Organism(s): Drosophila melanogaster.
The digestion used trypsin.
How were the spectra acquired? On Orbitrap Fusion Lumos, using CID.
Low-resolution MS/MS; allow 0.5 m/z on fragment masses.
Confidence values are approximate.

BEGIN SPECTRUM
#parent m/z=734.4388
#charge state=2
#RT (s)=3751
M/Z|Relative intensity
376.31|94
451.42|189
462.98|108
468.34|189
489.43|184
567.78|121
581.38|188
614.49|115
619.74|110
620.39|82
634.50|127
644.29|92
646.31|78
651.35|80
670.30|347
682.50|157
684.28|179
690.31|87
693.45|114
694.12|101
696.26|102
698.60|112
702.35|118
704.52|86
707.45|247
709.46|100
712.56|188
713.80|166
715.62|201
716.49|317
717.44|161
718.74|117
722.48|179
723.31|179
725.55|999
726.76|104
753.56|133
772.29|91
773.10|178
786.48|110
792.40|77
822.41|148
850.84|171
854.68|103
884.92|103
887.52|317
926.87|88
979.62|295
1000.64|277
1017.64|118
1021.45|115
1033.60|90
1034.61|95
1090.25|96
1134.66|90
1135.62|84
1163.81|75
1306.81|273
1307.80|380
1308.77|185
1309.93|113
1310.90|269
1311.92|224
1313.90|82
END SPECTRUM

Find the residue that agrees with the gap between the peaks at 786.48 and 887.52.
The two peaks differ by 101.04; this matches threonine (T), residue mass 101.05.

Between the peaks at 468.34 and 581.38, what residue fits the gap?
The difference is 113.04, which corresponds to leucine or isoleucine (L/I), residue mass 113.08.

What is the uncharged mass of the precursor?
1466.863 Da, the result of (m/z minus 1.00728) times 2.

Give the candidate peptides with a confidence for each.
#1 (tmtpro)-YITATYK(tmtpro) [98%]

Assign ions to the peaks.
451.42 y1; 468.34 b1; 581.38 b2; 614.49 y2; 682.50 b3; 715.62 y3; 725.55 precursor-H2O++; 753.56 b4; 786.48 y4; 854.68 b5; 887.52 y5; 1000.64 y6; 1017.64 b6

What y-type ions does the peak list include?
y1, y2, y3, y4, y5 and y6.

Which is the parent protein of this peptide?
Histone H1 (His1, P02255), residues 74 to 80; the same sequence is also encoded elsewhere (other genes: 5).